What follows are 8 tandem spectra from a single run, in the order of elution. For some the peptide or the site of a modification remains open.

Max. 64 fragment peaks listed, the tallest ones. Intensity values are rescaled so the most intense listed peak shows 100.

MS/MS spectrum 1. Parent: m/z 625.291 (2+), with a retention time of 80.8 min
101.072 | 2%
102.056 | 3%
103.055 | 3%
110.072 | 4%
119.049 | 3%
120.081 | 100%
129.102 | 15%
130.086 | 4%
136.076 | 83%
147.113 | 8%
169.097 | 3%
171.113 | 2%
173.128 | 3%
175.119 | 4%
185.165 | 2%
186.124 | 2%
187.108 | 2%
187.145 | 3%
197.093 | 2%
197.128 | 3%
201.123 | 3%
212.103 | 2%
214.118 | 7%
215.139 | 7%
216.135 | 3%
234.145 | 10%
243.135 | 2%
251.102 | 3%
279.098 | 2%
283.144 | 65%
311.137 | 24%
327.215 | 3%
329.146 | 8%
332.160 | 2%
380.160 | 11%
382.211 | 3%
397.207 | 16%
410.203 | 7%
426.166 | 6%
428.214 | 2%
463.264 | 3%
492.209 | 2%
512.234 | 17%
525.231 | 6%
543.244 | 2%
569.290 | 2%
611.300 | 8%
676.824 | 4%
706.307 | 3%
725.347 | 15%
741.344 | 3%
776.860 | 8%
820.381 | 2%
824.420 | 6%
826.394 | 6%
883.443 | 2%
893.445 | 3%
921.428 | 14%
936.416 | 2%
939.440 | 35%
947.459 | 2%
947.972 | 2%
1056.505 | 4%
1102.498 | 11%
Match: FYS[Formyl]VNVDYSK
Confidence: 0.90
Could also be: none
Mods: formylation on S3 | Elemental formula: C58H80N12O19
Fragment matches:
- immonium F, 120.081
- immonium Y, 136.076
- a2, 283.144
- y8, 939.440
- b2, 311.137
- y4, 512.234
- y3, 397.207
- y1-18, 129.102
- y6, 725.347
- y8-18, 921.428
- y9, 1102.498
- y2, 234.145
- y5, 611.300
- y1, 147.113
- int. S[Formyl]VN, 329.146
- int. VN, 214.118
- y7, 824.420
- b4, 525.231
- b3, 426.166
- y1-17, 130.086
- int. YS, 251.102
- y2-18, 216.135
- int. YS[Formyl]VN, 492.209
- int. S[Formyl]VNV, 428.214
- int. VN-28, 186.124
- int. YS[Formyl], 279.098
- y9-17^2+, 543.244

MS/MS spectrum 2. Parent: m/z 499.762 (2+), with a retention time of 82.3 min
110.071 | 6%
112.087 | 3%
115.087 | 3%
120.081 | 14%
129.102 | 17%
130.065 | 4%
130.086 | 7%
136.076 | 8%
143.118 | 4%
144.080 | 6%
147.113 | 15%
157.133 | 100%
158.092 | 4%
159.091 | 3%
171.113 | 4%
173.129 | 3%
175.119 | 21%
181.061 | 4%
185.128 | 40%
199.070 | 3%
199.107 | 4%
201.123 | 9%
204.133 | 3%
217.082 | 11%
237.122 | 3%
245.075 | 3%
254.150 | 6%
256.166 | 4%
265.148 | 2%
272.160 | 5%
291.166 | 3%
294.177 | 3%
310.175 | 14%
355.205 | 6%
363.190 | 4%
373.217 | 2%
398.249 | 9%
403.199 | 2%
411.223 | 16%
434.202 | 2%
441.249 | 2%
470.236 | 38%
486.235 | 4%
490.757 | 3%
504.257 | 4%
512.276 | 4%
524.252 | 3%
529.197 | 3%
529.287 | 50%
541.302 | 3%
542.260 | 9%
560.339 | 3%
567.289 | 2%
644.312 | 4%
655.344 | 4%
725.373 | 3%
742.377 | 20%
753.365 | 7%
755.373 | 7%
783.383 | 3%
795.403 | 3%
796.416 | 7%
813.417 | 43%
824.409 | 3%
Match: [Formyl]-GLRDPWAR
Confidence: 0.65
Could also be: something unlisted, probability 0.35
Fragment matches:
- y4, 529.287
- b4, 470.236
- y1, 175.119
- b6, 753.365
- b3, 355.205
- y1-17, 158.092
- a2, 171.113
- y5, 644.312
- b2, 199.107
- p-18^2+, 490.757
- immonium W, 159.091
- a6, 725.373
- immonium R-17, 112.087
- b7, 824.409
- y6-17, 783.383
- b5, 567.289
- y4^2+, 265.148

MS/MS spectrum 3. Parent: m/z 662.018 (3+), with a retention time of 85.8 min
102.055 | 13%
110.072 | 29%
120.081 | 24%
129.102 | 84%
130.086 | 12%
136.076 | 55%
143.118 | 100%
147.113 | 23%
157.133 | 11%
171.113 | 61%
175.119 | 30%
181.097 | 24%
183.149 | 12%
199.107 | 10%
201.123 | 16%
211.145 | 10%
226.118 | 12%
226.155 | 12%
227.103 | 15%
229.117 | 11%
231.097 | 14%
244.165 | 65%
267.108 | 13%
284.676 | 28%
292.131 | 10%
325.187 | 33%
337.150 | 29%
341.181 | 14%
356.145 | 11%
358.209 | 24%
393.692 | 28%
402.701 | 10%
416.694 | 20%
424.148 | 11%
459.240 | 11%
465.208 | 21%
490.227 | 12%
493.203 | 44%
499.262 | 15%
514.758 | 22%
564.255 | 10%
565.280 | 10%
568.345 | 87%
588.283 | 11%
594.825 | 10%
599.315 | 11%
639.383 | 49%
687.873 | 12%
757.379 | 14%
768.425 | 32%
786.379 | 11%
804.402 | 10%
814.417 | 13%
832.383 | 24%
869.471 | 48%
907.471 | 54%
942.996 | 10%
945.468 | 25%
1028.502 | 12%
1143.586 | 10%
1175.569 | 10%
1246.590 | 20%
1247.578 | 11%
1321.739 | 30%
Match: VAPEEHPT[Formyl]LLTEAPLNPK
Confidence: 0.85
Could also be: something unlisted, probability 0.15
Mods: formylation on T8 | Elemental formula: C89H142N22O29
Fragment matches:
- a2, 143.118
- y5, 568.345
- y1-18, 129.102
- y2, 244.165
- b2, 171.113
- y16^2+, 907.471
- y6, 639.383
- y8, 869.471
- int. PEEH, 493.203
- int. PLN, 325.187
- y7, 768.425
- y12, 1321.739
- immonium H, 110.072
- y5^2+, 284.676
- y3, 358.209
- y1, 147.113
- int. PE, 227.103
- int. TE, 231.097
- b14^2+, 757.379
- y3-17, 341.181
- int. EH, 267.108
- immonium E, 102.055
- int. PL-28, 183.149
- y2-18, 226.155
- y1-17, 130.086
- int. PEE, 356.145
- int. PE-28, 199.107
- y17^2+, 942.996
- int. PL, 211.145

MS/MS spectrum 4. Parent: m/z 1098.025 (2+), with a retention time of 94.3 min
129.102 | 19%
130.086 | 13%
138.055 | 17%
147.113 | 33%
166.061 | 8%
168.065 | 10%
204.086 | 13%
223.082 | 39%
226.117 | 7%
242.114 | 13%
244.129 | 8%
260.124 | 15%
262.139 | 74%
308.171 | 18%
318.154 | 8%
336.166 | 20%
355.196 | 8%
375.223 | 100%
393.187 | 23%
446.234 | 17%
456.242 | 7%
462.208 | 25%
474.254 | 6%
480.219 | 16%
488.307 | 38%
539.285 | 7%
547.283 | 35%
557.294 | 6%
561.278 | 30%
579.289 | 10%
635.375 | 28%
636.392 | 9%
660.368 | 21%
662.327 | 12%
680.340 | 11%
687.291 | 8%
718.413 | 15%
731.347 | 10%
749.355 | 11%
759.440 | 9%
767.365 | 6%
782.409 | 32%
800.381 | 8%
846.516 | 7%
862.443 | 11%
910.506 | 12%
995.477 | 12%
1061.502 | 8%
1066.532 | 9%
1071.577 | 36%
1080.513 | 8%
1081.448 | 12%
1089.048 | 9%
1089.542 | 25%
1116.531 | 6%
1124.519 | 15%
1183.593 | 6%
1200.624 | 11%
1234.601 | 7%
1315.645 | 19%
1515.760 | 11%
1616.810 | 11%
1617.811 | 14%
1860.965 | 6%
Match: TGTLTTNQMSVC[Trioxidation]KM[Oxidation]FIIDK
Confidence: 0.90
Could also be: none
Mods: trioxidation on C12 and oxidation on M14 | Elemental formula: C91H155N23O33S3
Fragment matches:
- y3, 375.223
- y2, 262.139
- y4, 488.307
- y1, 147.113
- y6, 782.409
- y5, 635.375
- y1-18, 129.102
- b3, 260.124
- y6-64, 718.413
- y1-17, 130.086
- b3-18, 242.114
- y7, 910.506
- y2-18, 244.129
- y8, 1061.502
- b4-18, 355.196
- b8-17, 800.381
- b5-18, 456.242
- b11-18, 1116.531
- y10-64, 1183.593
- b6-18, 557.294
- b5, 474.254

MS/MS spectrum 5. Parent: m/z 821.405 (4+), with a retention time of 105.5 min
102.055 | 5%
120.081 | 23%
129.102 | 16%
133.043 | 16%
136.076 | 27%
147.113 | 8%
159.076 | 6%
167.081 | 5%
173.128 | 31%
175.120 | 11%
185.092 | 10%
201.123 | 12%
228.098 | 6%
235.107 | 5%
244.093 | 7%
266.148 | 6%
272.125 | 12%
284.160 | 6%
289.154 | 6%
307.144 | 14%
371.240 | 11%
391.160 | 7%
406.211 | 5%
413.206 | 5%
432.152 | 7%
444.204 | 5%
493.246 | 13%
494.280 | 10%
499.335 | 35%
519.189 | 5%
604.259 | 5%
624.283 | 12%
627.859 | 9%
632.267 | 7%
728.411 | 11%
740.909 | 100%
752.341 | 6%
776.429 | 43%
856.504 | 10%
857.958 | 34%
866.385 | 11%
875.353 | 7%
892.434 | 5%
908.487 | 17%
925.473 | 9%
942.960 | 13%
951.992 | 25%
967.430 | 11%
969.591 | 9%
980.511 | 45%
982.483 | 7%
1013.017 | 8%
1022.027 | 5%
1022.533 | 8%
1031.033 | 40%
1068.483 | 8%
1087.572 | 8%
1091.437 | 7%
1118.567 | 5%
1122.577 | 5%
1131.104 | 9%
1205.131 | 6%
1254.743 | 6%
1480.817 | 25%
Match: GDVC[Carbamidomethyl]SLNEFSITGSTYAPEGEVLKNDKPVR
Confidence: 0.99
Could also be: none
Mods: carbamidomethylation on C4 | Elemental formula: C141H224N38O50S | Peptide ends: one end was not made by the enzyme
Fragment matches:
- y13^2+, 740.909
- y18^2+, 980.511
- y14^2+, 776.429
- y19^2+, 1031.033
- y4, 499.335
- y15^2+, 857.958
- int. SL-28, 173.128
- immonium Y, 136.076
- y13, 1480.817
- y17^2+, 951.992
- immonium F, 120.081
- y16^2+, 908.487
- immonium C(cam), 133.043
- b3, 272.125
- int. SL, 201.123
- y3, 371.240
- y6, 728.411
- y1, 175.120
- y13^3+, 494.280
- y7, 856.504
- y11^2+, 627.859
- y21^2+, 1131.104
- y8, 969.591
- y20^2+, 1087.572
- y19-17^2+, 1022.533
- int. NEF, 391.160
- int. NE, 244.093
- b8, 875.353
- b4, 432.152
- b10-18, 1091.437
- b6, 632.267
- int. TG, 159.076
- b5, 519.189
- y21-17^2+, 1122.577
- y19-18^2+, 1022.027
- int. FS, 235.107
- immonium E, 102.055

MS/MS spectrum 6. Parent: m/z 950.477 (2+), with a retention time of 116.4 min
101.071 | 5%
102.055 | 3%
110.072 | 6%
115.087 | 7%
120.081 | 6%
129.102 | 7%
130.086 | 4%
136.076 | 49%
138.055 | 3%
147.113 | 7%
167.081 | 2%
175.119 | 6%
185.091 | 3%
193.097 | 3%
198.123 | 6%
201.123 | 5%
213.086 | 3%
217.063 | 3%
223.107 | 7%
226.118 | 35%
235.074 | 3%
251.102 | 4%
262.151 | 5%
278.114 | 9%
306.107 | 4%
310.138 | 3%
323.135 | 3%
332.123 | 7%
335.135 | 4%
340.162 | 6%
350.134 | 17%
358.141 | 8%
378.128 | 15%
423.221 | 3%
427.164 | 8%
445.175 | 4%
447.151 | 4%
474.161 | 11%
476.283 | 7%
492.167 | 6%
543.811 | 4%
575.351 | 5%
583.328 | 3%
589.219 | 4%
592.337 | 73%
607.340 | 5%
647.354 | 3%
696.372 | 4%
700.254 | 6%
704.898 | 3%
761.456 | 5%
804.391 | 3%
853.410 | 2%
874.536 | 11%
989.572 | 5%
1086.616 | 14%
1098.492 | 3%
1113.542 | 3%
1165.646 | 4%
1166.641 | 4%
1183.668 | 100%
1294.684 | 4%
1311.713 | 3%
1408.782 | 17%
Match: [Formyl]-EGYNPQPPDLSVVTLSR
Confidence: 0.45
Could also be: something unlisted, probability 0.55
Fragment matches:
- y11, 1183.668
- y11^2+, 592.337
- immonium Y, 136.076
- int. PQ, 226.118
- a3, 350.134
- y13, 1408.782
- b3, 378.128
- y10, 1086.616
- y8, 874.536
- b4-18, 474.161
- int. YN, 278.114
- y4, 476.283
- y1, 175.119
- int. NPQ, 340.162
- b6-17, 700.254
- int. PQ-28, 198.123
- b4, 492.167
- int. LS, 201.123
- y7, 761.456
- y5, 575.351
- y2, 262.151
- immonium Q, 101.071
- b5, 589.219
- y10^2+, 543.811
- y11-17, 1166.641
- int. GYN, 335.135
- int. PPDL, 423.221
- immonium E, 102.055
- int. PD, 213.086
- y11-18^2+, 583.328
- y13^2+, 704.898
- int. PD-28, 185.091
- int. PPD, 310.138

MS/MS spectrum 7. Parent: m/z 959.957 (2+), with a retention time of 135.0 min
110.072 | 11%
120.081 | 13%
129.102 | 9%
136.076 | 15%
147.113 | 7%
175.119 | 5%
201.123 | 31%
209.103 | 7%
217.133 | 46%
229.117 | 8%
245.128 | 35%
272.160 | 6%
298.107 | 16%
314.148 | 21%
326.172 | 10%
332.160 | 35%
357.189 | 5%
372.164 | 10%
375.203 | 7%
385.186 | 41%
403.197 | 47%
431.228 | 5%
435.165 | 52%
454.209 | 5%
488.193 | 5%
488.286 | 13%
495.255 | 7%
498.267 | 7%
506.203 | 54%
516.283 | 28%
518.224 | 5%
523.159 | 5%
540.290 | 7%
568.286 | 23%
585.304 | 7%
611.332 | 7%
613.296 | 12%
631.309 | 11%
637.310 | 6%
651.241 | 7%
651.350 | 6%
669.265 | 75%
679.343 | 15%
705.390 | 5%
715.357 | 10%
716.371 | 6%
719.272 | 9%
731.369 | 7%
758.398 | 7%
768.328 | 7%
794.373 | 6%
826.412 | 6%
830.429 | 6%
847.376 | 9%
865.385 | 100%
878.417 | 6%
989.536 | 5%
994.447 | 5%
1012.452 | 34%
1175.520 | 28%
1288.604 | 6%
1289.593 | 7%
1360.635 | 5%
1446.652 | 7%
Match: DIPFSAIYFPVYAHC[Trioxidation]K
Confidence: 0.90
Could also be: none
Mods: trioxidation on C15 | Elemental formula: C91H127N19O25S
Fragment matches:
- y7, 865.385
- y5, 669.265
- y4, 506.203
- y3, 435.165
- int. PFSA, 403.197
- int. PF-28, 217.133
- int. PFS, 332.160
- int. PF, 245.128
- y8, 1012.452
- a2, 201.123
- y9, 1175.520
- int. PFSAI, 516.283
- int. PVYAH, 568.286
- int. PFS-18, 314.148
- y2, 298.107
- immonium Y, 136.076
- int. PFSAIY, 679.343
- immonium F, 120.081
- b6-18, 613.296
- immonium H, 110.072
- b6, 631.309
- int. YAH, 372.164
- b3, 326.172
- y1-18, 129.102
- b2, 229.117
- y1, 147.113
- y6, 768.328
- int. AH, 209.103
- y12, 1446.652
- y10, 1288.604
- int. SAI, 272.160
- int. PVYA, 431.228
- y4-18, 488.193
- int. YAHC[Trioxidation], 523.159

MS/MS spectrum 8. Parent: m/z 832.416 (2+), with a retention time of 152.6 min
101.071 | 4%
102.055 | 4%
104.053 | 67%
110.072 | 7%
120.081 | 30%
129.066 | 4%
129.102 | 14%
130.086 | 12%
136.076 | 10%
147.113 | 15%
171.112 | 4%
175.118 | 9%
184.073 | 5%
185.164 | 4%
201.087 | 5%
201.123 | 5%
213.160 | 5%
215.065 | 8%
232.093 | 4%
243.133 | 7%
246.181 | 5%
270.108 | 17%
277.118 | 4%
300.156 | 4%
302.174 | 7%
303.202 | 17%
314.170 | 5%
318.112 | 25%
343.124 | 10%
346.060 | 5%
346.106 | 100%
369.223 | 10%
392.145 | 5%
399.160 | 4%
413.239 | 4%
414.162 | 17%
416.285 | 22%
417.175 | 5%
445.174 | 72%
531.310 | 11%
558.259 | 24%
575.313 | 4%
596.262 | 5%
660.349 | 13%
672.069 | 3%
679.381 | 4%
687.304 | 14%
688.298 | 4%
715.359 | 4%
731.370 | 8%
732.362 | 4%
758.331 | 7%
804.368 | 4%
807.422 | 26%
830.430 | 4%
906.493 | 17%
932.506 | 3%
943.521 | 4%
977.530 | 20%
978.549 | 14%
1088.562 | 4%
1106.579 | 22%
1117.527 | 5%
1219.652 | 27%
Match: [Formyl]-ADMVIEAVFEDLGVK
Confidence: 0.90
Could also be: none
Mods: formylation on the N-terminus | Elemental formula: C74H118N16O25S
Fragment matches:
- b3, 346.106
- b4, 445.174
- immonium M, 104.053
- immonium F, 120.081
- y11, 1219.652
- y7, 807.422
- a3, 318.112
- b5, 558.259
- y4, 416.285
- y10, 1106.579
- y9, 977.530
- y8, 906.493
- y3, 303.202
- y1, 147.113
- b6, 687.304
- y1-18, 129.102
- y6, 660.349
- y1-17, 130.086
- y5, 531.310
- b2, 215.065
- b7, 758.331
- int. IE, 243.133
- int. IEA, 314.170
- int. FED, 392.145
- y2, 246.181
- int. EA, 201.087
- int. VI, 213.160
- y10-18, 1088.562
- int. VI-28, 185.164
- int. VIEA, 413.239
- int. AV, 171.112
- immonium E, 102.055
- int. FE, 277.118
- int. EAV, 300.156

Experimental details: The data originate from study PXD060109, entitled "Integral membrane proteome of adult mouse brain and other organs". Sample source (organism): Mus musculus. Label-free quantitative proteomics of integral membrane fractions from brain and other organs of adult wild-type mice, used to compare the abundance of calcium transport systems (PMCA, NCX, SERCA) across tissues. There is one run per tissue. Recorded for this sample: genotype: wild type; material: skeletal muscle; extract: integral membrane fraction (carbonate-extracted); time: adult. Protein digestion was performed with trypsin.